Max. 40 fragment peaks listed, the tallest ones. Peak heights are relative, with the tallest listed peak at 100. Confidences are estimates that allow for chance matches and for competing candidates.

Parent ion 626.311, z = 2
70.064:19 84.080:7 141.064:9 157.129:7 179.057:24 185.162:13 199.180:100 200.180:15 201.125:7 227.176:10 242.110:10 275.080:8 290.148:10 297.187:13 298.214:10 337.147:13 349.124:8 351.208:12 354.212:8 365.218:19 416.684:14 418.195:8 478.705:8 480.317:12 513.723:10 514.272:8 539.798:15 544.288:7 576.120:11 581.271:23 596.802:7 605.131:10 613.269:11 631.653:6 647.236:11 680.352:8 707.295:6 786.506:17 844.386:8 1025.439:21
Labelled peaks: a(2) at 199.18, b(2) at 227.18, y(2) at 290.15, b(3) at 298.21, y(4) at 581.27, y(8) at 1025.44
Peptide matches:
1. LIANC[+57.0215]VYQDR (very likely, 90%)
Elemental formula: C53H86N16O17S; Monoisotopic mass: 1250.6078 Da; Source protein: EF-hand domain-containing family member C2 (EFHC2, A0A3Q2IC36); Position in protein: 672-681; Measured neutral mass: 1250.607 Da

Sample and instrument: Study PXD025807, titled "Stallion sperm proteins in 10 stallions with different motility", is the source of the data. Species sampled: Equus caballus. The protease here was trypsin. These are CID spectra.